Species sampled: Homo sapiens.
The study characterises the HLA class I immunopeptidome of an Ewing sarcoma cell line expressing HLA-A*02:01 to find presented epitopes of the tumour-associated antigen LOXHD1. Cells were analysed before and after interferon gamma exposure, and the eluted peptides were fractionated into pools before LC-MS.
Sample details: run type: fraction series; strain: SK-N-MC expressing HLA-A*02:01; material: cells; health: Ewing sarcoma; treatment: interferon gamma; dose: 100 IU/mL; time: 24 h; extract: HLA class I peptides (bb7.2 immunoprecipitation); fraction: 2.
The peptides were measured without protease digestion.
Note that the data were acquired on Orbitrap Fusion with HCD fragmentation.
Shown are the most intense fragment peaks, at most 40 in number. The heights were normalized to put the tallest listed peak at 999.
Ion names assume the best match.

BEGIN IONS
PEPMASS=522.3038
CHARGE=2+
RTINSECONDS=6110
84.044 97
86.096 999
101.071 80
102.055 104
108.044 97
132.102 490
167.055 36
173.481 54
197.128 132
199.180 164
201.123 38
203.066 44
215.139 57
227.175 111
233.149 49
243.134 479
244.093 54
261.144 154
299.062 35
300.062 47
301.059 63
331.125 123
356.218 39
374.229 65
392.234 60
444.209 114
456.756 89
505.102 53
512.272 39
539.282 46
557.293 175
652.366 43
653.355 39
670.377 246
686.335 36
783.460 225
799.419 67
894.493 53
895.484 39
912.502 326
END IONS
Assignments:
86.10 imm L/I
132.10 y1
243.13 y2-18
912.50 b8
670.38 b6
783.46 b7
557.29 b5
199.18 LL-28 internal
261.14 y2
444.21 b4
227.18 LL internal
102.06 imm E
84.04 imm E-18
101.07 imm Q
374.23 y3
244.09 QD internal
894.49 b8-18
539.28 b5-18
652.37 b6-18
356.22 y3-18
895.48 b8-17
653.36 b6-17
201.12 b2
Candidate peptides: {"SLQDLLLEI": 0.50, "LLSDQILEL": 0.30, "ISDQLLLEI": 0.10}
More than one peptide fits the precursor and some of the fragments.